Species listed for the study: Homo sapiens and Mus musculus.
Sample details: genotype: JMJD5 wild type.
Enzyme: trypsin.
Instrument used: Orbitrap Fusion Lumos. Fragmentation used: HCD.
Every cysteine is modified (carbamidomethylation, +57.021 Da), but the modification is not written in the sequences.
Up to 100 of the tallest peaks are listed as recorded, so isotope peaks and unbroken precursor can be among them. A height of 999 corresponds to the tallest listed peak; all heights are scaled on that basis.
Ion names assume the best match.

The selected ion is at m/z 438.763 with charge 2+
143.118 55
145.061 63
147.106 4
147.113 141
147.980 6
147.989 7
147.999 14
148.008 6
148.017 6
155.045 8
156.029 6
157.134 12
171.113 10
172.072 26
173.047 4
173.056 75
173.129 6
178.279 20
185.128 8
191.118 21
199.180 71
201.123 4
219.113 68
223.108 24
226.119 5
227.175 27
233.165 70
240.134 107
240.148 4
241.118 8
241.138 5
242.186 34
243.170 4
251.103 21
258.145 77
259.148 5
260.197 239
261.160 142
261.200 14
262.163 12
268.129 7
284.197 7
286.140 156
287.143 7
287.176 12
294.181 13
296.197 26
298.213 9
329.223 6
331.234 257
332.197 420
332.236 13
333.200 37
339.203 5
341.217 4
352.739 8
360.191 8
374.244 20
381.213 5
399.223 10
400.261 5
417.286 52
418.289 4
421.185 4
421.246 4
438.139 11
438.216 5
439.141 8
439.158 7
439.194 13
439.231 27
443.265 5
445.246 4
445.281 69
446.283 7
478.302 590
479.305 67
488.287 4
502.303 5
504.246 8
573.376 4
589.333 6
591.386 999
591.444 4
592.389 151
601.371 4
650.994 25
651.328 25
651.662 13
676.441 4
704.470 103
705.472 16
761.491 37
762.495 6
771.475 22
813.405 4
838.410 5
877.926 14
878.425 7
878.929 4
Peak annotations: 143.12 (internal GI-CO); 145.06 (a2); 147.11 (y1); 155.05 (b2-H2O); 157.13 (internal AL-CO); 171.11 (internal GI); 173.06 (b2); 185.13 (internal AL); 191.12 (internal FA-CO); 199.18 (internal II-CO); 219.11 (internal FA); 227.18 (internal II); 233.17 (internal IF-CO); 242.19 (y2-H2O); 243.17 (y2-NH3); 258.15 (a3); 259.15 (a3 iso1); 260.20 (y2); 261.16 (internal IF); 261.20 (y2 iso1); 262.16 (internal IF iso1); 268.13 (b3-H2O); 284.20 (internal GII); 286.14 (b3); 287.14 (b3 iso1); 296.20 (y5^2); 331.23 (y3); 332.20 (internal IFA); 332.24 (y3 iso1); 333.20 (internal IFA iso1); 352.74 (y6^2); 374.24 (internal IIF); 381.21 (b4-H2O); 399.22 (b4); 445.28 (internal IIFA); 446.28 (internal IIFA iso1); 478.30 (y4); 479.31 (y4 iso1); 591.39 (y5); 592.39 (y5 iso1); 704.47 (y6); 705.47 (y6 iso1); 761.49 (y7); 762.50 (y7 iso1)
Leading candidate: DGIIFALK
Posterior probability: 0.99
Mods: none
Chemical formula: C42H69N9O11
Share of listed intensity explained: 87%
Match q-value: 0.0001
Residues whose order the peaks leave open: none